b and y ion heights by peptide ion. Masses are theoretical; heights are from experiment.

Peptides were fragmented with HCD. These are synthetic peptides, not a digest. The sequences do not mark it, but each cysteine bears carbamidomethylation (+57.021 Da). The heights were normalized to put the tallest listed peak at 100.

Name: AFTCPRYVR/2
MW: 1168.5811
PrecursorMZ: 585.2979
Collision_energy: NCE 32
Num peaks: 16
175.119 100 y1
219.113 53 b2
274.187 5 y2
320.160 16 b3
345.706 19 y5 2+
425.721 10 y6 2+
437.251 15 y3
476.245 25 y7 2+
480.191 3 b4
549.779 15 y8 2+
690.405 11 y5
733.345 8 b6
850.435 5 y6
896.408 13 b7
951.483 9 y7
995.477 35 b8

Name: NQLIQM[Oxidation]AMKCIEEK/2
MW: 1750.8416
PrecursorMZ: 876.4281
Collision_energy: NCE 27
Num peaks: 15
243.109 100 b2
276.155 27 y2
356.193 93 b3
405.198 22 y3
469.277 25 b4
518.282 17 y4
678.313 17 y5
755.377 43 y12 2+
806.408 27 y6
937.448 17 y7
1008.485 23 y8
1155.521 20 y9
1283.579 42 y10
1396.663 20 y11
1476.701 18 b12

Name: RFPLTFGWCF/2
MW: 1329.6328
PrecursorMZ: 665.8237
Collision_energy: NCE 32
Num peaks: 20
166.086 26 y1
304.177 16 b2
308.184 1 b5 2+
326.117 95 y2
381.719 1 b6 2+
401.230 4 b3
410.229 6 b7 2+
503.269 6 b8 2+
512.196 4 y3
514.314 20 b4
569.218 1 y4
583.284 8 b9 2+
615.361 29 b5
716.286 2 y5
762.430 32 b6
817.334 1 y6
819.451 100 b7
1005.531 92 b8
1027.471 3 y8
1165.561 15 b9

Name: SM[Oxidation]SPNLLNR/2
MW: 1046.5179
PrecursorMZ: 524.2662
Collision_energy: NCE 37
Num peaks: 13
175.119 18 y1
235.075 56 b2
289.162 17 y2
322.107 13 b3
363.716 14 y6 2+
402.246 24 y3
407.233 2 y7 2+
515.330 24 y4
533.202 1 b5
629.373 23 y5
646.286 1 b6
726.426 100 y6
813.458 96 y7

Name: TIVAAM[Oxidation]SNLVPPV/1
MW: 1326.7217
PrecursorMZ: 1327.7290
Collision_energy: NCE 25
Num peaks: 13
215.139 3 y2
312.192 28 y3
385.245 2 b4
411.260 1 y4
456.282 3 b5
603.317 9 b6
690.349 7 b7
804.392 19 b8
872.455 3 y8
917.476 100 b9
943.492 1 y9
1016.544 86 b10
1113.597 2 y11

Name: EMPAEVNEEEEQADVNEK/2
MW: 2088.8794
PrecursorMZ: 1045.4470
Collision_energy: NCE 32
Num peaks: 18
147.113 13 y1
261.090 19 b2
276.155 13 y2
390.198 57 y3
429.180 10 b4
489.267 31 y4
558.223 15 b5
604.294 33 y5
657.291 11 b6
675.331 37 y6
803.389 27 y7
915.405 100 y16 2+
932.432 24 y8
1061.475 26 y9
1190.517 27 y10
1319.560 18 y11
1433.603 38 y12
1532.671 17 y13